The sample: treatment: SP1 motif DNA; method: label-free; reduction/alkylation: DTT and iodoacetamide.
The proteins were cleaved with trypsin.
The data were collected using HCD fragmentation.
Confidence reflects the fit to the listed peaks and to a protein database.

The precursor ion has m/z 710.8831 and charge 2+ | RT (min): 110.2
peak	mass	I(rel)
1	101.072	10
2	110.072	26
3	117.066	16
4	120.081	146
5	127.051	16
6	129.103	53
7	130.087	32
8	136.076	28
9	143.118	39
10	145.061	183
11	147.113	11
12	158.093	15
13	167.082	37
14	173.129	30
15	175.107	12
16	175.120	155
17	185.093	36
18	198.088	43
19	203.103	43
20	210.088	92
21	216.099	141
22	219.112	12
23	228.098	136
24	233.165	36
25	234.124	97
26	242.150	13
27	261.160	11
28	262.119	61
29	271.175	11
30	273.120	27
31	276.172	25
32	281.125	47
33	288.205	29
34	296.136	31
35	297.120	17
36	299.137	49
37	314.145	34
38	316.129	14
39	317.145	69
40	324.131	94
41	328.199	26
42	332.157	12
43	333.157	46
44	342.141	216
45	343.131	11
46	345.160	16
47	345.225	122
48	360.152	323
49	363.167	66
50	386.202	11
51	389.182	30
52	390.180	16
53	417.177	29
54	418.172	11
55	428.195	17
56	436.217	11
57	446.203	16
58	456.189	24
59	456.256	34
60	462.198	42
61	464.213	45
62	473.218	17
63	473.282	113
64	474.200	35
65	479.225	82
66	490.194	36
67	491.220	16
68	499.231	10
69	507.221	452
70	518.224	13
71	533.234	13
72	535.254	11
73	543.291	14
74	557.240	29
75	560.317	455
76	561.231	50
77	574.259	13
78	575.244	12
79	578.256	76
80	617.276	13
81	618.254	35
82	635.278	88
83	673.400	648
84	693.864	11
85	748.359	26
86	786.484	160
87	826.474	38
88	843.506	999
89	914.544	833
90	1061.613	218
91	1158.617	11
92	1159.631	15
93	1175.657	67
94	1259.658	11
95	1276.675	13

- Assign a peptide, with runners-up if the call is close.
  (carb)-TTNFAGILSQGLR
Match confidence: 0.99

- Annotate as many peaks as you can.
  101.072 (imm Q), 117.066 (a1), 120.081 (imm F), 145.061 (b1), 158.093 (y1-NH3), 175.120 (y1), 198.088 (internal TN-H2O), 216.099 (internal TN), 219.112 (internal FA), 228.098 (b2-H2O), 234.124 (internal NF-CO), 242.150 (internal AGI), 262.119 (internal NF), 271.175 (y2-NH3), 273.120 (internal SQG), 288.205 (y2), 328.199 (y3-NH3), 332.157 (a3), 333.157 (internal NFA), 342.141 (b3-H2O), 345.225 (y3), 360.152 (b3), 363.167 (internal TNF), 386.202 (internal LSQG), 390.180 (internal NFAG), 456.256 (y4-NH3), 473.282 (y4), 479.225 (a4), 490.194 (b4-NH3), 507.221 (b4), 543.291 (y5-NH3), 560.317 (y5), 561.231 (b5-NH3), 578.256 (b5), 618.254 (b6-NH3), 635.278 (b6), 673.400 (y6), 748.359 (b7), 786.484 (y7), 826.474 (y8-NH3), 843.506 (y8), 914.544 (y9), 1061.613 (y10), 1158.617 (y11-NH3), 1175.657 (y11)

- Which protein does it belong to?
  Poly [ADP-ribose] polymerase 1 (PARP1, P09874), residues 866 to 878.

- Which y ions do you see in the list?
  y1, y2, y3, y4, y5, y6, y7, y8, y9, y10 and y11.